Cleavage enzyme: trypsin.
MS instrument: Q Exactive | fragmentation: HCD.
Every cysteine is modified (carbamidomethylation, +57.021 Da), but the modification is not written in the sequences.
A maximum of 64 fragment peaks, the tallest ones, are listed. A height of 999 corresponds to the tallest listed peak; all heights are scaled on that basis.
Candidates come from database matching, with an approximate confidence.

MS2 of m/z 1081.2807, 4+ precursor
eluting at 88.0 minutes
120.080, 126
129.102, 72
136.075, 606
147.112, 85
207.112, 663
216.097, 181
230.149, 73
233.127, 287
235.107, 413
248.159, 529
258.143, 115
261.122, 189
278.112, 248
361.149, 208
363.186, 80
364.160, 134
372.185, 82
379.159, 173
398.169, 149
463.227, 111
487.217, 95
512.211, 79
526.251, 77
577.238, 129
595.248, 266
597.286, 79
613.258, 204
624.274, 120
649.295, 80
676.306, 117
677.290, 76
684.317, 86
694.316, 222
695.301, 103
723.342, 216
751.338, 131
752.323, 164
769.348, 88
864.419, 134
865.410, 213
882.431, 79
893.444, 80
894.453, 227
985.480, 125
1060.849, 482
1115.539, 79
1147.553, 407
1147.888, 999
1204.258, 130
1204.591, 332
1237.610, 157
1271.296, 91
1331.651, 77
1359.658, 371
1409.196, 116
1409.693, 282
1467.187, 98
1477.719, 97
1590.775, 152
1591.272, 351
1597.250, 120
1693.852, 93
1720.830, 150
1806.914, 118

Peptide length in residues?
Peptide length = 37 residues.

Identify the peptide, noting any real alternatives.
SFYNTVGIPYPEHVGMSEEQHLLWETNRLPLSAYDTK
P(correct): 99%

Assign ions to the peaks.
147.112 (y1), 248.159 (y2), 363.186 (y3), 526.251 (y4), 597.286 (y5), 684.317 (y6), 894.453 (y8), 1693.852 (y14), 1359.658 (y23 2+), 1409.196 (y24 2+), 1477.719 (y25 2+), 985.480 (y25 3+), 1590.775 (y27 2+), 1060.849 (y27 3+), 1720.830 (y29 2+), 1147.553 (y29 3+), 1204.258 (y31 3+), 235.107 (b2), 398.169 (b3), 512.211 (b4), 613.258 (b5), 769.348 (b7), 882.431 (b8), 129.102 (y1-H2O), 230.149 (y2-H2O), 595.248 (b5-H2O), 694.316 (b6-H2O), 695.301 (b6-NH3), 751.338 (b7-H2O), 752.323 (b7-NH3), 864.419 (b8-H2O), 865.410 (b8-NH3), 207.112 (a2), 216.097 (internal NT), 233.127 (internal PY-CO), 258.143 (internal TVG), 261.122 (internal PY), 278.112 (internal YN), 361.149 (internal YNT-H2O), 364.160 (internal PEH), 372.185 (internal NTVG), 379.159 (internal YNT), 463.227 (internal PEHV), 487.217 (internal PYPE), 624.274 (internal PYPEH), 723.342 (internal PYPEHV), 120.080 (imm F), 136.075 (imm Y), 1147.888 (y29 3+ iso1), 1204.591 (y31 3+ iso1), 1409.693 (y24 2+ iso1), 1591.272 (y27 2+ iso1)

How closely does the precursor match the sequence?
theoretical_mz=1081.2770; error=+3.4 ppm.